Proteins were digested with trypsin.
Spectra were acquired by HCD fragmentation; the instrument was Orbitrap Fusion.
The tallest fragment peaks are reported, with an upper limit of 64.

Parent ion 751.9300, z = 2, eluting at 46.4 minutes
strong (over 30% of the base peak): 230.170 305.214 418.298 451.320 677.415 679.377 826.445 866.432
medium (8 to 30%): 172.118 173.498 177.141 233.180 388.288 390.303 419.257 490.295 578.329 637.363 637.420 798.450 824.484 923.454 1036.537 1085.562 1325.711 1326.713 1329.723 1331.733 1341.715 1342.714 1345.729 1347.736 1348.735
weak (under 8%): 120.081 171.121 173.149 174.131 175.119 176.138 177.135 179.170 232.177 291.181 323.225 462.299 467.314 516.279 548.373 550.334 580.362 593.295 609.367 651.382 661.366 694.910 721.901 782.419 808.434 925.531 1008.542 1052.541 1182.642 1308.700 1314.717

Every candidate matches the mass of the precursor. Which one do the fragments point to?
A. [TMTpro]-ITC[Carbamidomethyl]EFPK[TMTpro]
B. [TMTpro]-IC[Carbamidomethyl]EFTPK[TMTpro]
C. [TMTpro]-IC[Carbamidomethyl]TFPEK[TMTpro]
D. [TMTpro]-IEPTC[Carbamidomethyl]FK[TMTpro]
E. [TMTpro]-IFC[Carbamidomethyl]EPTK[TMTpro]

Best fit: C
The number of matched b and y ions is 8 for A, 7 for B, 11 for C, 4 for D and 4 for E.

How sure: high
Identified fragments: 120.081 is imm F, 305.214 is whole tag, 390.303 is a1, 418.298 is b1, 451.320 is y1, 550.334 is a2, 578.329 is b2, 580.362 is y2, 651.382 is a3, 661.366 is b3-H2O, 677.415 is y3, 679.377 is b3, 798.450 is a4, 808.434 is b4-H2O, 824.484 is y4, 826.445 is b4, 925.531 is y5, 1052.541 is b6, 1085.562 is y6